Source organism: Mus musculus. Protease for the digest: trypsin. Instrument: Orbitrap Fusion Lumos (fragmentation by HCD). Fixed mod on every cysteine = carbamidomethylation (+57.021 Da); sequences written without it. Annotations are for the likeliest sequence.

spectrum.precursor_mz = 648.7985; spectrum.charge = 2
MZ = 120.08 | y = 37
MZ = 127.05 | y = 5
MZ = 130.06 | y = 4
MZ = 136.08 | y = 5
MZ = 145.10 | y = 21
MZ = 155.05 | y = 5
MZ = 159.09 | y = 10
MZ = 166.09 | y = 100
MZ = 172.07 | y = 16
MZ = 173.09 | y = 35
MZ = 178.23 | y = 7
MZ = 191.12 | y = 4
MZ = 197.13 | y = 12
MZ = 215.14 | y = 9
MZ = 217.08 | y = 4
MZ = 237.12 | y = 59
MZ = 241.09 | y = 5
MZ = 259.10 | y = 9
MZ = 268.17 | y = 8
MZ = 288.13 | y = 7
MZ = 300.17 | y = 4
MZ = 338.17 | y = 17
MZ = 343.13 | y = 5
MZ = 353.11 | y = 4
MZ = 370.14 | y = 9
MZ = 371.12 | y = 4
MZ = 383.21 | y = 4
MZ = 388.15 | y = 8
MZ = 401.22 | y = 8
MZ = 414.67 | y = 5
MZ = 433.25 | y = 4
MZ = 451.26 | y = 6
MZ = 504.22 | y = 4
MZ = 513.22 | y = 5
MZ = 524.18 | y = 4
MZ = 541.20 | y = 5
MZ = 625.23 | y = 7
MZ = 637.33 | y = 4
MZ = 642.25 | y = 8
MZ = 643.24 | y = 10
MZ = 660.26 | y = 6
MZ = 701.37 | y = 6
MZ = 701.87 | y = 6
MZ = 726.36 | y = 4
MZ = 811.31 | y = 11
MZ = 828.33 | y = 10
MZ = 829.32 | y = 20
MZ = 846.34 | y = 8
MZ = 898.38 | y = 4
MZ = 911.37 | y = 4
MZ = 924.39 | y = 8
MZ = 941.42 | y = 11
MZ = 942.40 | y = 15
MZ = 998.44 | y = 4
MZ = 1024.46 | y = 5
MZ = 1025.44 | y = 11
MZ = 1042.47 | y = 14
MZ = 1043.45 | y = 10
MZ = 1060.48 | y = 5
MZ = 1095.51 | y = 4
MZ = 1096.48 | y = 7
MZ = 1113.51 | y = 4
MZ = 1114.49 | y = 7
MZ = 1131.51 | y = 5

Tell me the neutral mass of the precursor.
Neutral mass = 2 × (m/z − 1.00728) = 1295.582 Da.

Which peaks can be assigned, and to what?
166.09 [y1+ +F] | 237.12 [y2+ +A] | 338.17 [y3+ +T] | 451.26 [y4+ +L] | 637.33 [y5+ +W] | 172.07 [b2+ +GN] | 259.10 [b3+ +S] | 388.15 [b4+ +E] | 660.26 [b7+ +GNT] | 846.34 [b8+ +W] | 1060.48 [b10+ +LT] | 1131.51 [b11+ +A] | 433.25 [y4-H2O+] | 155.05 [b2-NH3+] | 241.09 [b3-H2O+] | 370.14 [b4-H2O+] | 371.12 [b4-NH3+] | 541.20 [b6-H2O+] | 642.25 [b7-H2O+] | 643.24 [b7-NH3+] | 828.33 [b8-H2O+] | 829.32 [b8-NH3+] | 941.42 [b9-H2O+] | 942.40 [b9-NH3+] | 1042.47 [b10-H2O+] | 1043.45 [b10-NH3+] | 1113.51 [b11-H2O+] | 1114.49 [b11-NH3+] | 145.10 [internal TA-CO] | 173.09 [internal TA] | 197.13 [internal LT-H2O] | 215.14 [internal LT] | 217.08 [internal SE] | 288.13 [internal TW] | 300.17 [internal WL] | 383.21 [internal TWL-H2O] | 401.22 [internal TWL] | 120.08 [imm F] | 159.09 [imm W]

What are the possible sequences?
GNSEGNTWLTAF
ID confidence: 99%

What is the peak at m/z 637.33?
For m/z 637.33, the assignment is y5+: the last 5 residues (WLTAF), charge 1+.